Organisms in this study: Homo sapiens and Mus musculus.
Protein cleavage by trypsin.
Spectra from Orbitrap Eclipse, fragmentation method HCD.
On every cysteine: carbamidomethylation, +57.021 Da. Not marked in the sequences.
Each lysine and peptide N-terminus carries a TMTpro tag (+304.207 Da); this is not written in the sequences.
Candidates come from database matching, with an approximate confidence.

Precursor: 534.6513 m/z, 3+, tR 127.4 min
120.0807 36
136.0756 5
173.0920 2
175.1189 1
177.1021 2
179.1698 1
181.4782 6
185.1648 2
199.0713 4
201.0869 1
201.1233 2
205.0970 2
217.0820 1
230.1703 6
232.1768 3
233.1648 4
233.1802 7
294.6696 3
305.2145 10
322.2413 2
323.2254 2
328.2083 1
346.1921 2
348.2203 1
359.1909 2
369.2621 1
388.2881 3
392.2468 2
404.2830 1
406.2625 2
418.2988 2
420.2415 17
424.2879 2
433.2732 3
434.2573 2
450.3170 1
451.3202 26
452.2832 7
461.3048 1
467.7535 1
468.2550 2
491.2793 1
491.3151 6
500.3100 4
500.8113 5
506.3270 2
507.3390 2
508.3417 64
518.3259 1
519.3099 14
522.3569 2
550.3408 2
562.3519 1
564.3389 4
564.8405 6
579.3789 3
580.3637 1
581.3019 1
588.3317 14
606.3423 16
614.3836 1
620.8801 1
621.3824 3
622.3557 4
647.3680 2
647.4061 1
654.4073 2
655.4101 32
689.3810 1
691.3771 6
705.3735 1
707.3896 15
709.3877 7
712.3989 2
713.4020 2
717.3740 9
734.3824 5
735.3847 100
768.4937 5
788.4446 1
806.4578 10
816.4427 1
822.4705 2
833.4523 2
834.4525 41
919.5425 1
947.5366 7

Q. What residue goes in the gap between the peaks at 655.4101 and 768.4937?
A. Peak-to-peak difference 113.0836; matches leucine or isoleucine (L/I), residue mass 113.0841.

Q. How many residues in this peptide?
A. Its length is 9 residues.

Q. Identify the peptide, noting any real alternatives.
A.
  DVSEVLFGK (confident)

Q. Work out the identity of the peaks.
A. 120.0807 is imm(F), 177.1021 is int. FG-CO, 199.0713 is int. SE-H2O, 205.0970 is int. FG, 217.0820 is int. SE, 305.2145 is cleaved tag, 328.2083 is y3++, 392.2468 is a1, 420.2415 is b1, 451.3202 is y1, 491.3151 is a2, 508.3417 is y2, 519.3099 is b2, 588.3317 is b3-H2O, 606.3423 is b3, 655.4101 is y3, 707.3896 is a4, 717.3740 is b4-H2O, 735.3847 is b4, 768.4937 is y4, 806.4578 is a5, 816.4427 is b5-H2O, 834.4525 is b5, 919.5425 is a6, 947.5366 is b6

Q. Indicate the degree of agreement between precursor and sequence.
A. The computed m/z is 534.6513; the error is therefore -0.1 ppm.

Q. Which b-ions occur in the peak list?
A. b1, b2, b3, b4, b5 and b6.